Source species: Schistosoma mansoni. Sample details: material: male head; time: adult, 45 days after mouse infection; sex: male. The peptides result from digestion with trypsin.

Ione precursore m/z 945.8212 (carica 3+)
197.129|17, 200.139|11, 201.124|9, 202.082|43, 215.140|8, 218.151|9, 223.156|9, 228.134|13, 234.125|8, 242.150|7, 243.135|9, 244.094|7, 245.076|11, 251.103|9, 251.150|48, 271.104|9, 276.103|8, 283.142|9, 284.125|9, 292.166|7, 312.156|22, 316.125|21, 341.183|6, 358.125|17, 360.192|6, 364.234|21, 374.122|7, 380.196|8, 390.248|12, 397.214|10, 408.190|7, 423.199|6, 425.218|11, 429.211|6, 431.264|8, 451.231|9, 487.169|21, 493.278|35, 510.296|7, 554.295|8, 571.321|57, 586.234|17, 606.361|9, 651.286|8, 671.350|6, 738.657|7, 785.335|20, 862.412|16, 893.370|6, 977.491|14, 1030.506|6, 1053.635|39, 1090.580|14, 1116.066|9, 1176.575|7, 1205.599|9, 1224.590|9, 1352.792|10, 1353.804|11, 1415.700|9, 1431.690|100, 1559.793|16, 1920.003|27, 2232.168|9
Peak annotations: 390.248 -> y3 | 977.491 -> y8 | 1090.580 -> y9 | 1205.599 -> y10 | 1431.690 -> y12 | 1559.793 -> y13 | 251.150 -> b2 | 364.234 -> b3 | 493.278 -> b4 | 606.361 -> b5 | 2232.168 -> b19 | 223.156 -> a2 | 312.156 -> int. PVD | 360.192 -> int. PVY | 380.196 -> int. HLE
Suggested sequence: LHLEIPVDPVYKPEDLC(cam)VNVDSKR, probability 0.90
Elemental formula: C126H203N33O39S | Theoretical neutral mass: 2834.4637 Da | Intensity explained: 35% | Bonds covered: 11 of 23 | Protein: Major egg antigen (A0A5K4F2D7) | Location: 274-297 | Species: Schistosoma mansoni | Order not fixed by the main ion series: L1-H2, P6-Y11, P13-E14, C17-N19, V20-D21, S22-R24